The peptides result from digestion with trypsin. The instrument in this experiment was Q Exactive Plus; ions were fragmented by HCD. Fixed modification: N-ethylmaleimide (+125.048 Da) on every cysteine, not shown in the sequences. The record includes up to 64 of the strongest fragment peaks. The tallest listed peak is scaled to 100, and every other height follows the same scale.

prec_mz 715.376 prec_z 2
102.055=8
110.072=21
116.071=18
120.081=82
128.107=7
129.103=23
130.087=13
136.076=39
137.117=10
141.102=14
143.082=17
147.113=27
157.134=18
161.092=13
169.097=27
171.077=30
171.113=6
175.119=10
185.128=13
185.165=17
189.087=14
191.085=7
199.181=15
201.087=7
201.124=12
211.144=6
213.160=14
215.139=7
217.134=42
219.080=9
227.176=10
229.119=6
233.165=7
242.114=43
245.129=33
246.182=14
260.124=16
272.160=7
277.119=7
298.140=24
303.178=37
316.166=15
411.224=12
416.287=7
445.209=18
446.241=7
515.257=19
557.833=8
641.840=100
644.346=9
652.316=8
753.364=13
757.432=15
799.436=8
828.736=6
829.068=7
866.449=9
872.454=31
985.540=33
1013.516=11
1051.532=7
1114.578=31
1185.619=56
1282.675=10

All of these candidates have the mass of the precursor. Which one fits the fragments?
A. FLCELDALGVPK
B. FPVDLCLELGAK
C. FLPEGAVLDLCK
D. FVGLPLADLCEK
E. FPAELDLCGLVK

The answer is E. Matched b and y fragment ions: 3 for A, 5 for B, 3 for C, 4 for D and 14 for E.

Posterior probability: 99%
Explained peaks: 147.113 y1+ +K, 246.182 y2+ +V, 416.287 y4+ +GL, 644.346 y5+ +C, 757.432 y6+ +L, 872.454 y7+ +D, 985.540 y8+ +L, 1114.578 y9+ +E, 1185.619 y10+ +A, 1282.675 y11+ +P, 641.840 y11++, 245.129 b2+ +FP, 316.166 b3+ +A, 445.209 b4+ +E, 129.103 y1-H2O+, 130.087 y1-NH3+, 217.134 a2+, 141.102 internal PA-CO, 169.097 internal PA, 171.113 internal GL, 185.165 internal LV-CO, 201.087 internal AE, 201.124 internal LD-CO, 213.160 internal LV, 229.119 internal LD, 298.140 internal PAE, 411.224 internal PAEL, 102.055 imm E, 120.081 imm F